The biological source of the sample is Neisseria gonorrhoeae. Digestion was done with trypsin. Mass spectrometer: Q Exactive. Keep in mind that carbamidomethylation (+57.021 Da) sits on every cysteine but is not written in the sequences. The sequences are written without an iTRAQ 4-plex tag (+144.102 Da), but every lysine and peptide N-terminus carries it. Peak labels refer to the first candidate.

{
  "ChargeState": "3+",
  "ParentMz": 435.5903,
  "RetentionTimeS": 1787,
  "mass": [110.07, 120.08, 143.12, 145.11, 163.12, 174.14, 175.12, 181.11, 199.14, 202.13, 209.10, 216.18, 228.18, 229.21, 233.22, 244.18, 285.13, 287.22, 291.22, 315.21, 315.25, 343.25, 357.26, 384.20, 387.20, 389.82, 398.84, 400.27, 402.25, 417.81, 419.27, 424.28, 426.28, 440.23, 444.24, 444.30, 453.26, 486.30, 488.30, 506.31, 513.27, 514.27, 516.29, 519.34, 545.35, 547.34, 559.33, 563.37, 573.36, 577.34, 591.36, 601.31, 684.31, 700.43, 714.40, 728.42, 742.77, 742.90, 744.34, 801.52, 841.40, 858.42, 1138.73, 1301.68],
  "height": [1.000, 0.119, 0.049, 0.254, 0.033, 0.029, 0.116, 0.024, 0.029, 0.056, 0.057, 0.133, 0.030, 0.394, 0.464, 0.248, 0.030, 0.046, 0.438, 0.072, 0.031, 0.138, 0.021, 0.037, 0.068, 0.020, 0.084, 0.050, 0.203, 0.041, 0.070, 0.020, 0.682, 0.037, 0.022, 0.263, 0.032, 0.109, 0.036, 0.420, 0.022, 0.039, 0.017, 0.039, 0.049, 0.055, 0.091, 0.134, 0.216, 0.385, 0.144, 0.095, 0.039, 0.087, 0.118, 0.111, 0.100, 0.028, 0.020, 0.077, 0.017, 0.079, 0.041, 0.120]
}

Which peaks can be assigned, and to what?
* 110.07 = imm H
* 120.08 = imm F
* 145.11 = cleaved tag
* 181.11 = internal HA-CO
* 209.10 = internal HA
* 216.18 = a1+
* 244.18 = b1+
* 285.13 = internal FH
* 291.22 = y1+
* 315.25 = a2+
* 343.25 = b2+
* 402.25 = y2-NH3+
* 419.27 = y2+
* 426.28 = b3-H2O+
* 488.30 = y3-H2O+
* 506.31 = y3+
* 559.33 = y4-H2O+
* 563.37 = a4+
* 573.36 = b4-H2O+
* 577.34 = y4+
* 591.36 = b4+
* 700.43 = a5+
* 714.40 = y5+
* 728.42 = b5+

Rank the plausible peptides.
VVTFHASQK (almost certain)

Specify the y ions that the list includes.
y1, y2, y3, y4 and y5.

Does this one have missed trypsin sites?
None present.